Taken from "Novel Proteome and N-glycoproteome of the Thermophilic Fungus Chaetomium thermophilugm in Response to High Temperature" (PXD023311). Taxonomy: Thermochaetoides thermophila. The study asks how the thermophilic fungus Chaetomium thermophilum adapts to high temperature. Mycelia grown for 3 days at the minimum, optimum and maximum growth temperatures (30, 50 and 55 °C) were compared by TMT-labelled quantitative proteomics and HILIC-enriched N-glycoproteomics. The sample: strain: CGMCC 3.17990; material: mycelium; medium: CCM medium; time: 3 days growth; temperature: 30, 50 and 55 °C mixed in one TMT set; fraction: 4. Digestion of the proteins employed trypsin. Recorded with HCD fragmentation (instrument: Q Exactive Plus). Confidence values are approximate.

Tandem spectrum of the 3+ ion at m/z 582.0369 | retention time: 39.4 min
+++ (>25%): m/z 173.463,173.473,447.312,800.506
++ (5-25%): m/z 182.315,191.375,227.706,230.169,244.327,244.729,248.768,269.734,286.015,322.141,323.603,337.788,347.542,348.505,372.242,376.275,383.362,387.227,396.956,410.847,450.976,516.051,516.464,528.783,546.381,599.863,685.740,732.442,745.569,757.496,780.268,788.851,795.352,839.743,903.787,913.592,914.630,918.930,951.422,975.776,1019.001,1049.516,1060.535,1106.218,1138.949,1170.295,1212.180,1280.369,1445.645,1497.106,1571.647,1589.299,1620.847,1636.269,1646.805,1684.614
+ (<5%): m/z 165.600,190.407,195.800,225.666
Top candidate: (tmt)-ILTVSGIVDAVAK(tmt) [firm, 99%]
Elemental formula: C74[13C]8H144N16[15N]2O22 | Theoretical neutral mass: 1743.0912 Da | Precursor mass error: -1.3 ppm | Share of listed intensity explained: 17% | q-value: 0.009 | From protein: Putative pab1-binding protein (CTHT_0061050, G0SF74) | Precursor neutral mass: 1743.089 Da
Fragment matches:
- 230.169: intact tag
- 376.275: y1
- 447.312: y2
- 546.381: y3
- 732.442: y5
- 800.506: b6
- 913.592: b7